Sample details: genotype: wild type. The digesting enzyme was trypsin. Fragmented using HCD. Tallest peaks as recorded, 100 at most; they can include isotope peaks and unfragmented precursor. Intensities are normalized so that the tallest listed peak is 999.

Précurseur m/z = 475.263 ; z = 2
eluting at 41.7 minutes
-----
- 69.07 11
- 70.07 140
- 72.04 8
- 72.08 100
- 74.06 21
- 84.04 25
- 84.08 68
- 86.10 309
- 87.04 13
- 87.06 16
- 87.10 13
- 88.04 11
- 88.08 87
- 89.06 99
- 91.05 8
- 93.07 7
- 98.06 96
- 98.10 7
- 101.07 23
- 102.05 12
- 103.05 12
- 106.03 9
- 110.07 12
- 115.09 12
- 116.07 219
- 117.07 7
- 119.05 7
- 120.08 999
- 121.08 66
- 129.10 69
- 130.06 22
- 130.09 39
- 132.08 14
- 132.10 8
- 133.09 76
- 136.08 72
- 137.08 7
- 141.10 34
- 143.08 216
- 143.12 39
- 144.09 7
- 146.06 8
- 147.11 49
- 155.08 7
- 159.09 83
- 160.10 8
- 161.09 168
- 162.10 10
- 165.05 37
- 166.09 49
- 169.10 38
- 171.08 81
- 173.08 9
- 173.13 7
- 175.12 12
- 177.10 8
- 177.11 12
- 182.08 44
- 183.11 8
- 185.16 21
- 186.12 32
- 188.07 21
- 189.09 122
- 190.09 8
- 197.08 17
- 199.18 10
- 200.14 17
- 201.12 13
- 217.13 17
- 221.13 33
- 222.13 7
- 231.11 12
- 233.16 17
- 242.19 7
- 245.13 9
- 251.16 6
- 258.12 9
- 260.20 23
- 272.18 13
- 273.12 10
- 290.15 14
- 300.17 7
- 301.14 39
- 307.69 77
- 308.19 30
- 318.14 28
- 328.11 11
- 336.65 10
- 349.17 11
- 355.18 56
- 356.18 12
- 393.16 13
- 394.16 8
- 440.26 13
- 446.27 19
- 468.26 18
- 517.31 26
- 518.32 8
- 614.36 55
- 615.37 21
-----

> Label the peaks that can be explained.
y1 147.11; y2 260.20; y3 446.27; y4 517.31; y5 614.36; y5++ 307.69; b2 189.09; y1-H2O 129.10; y1-NH3 130.09; y2-H2O 242.19; b2-H2O 171.08; b3-H2O 318.14; a2 161.09; internal PA-CO 141.10; internal PA 169.10; internal FP-CO 217.13; internal FP 245.13; internal AW 258.12; internal WL-CO 272.18; internal WL 300.17; internal PAW 355.18; internal PAWL 468.26; immonium P 70.07; immonium T 74.06; immonium K-NH3 84.08; immonium L/I 86.10; immonium F 120.08; immonium W 159.09; immonium L/I iso1 87.10; immonium F iso1 121.08; immonium W iso1 160.10; a2 iso1 162.10; b2 iso1 190.09; y5++ iso1 308.19; internal PAW iso1 356.18; y4 iso1 518.32; y5 iso1 615.37

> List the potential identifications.
STFPAWLK
Match confidence: 99%

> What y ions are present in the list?
y1, y2, y3, y4 and y5.

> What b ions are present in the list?
b2.

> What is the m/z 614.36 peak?
m/z 614.36 is due to y5, that is, the last 5 residues (PAWLK), charge 1+.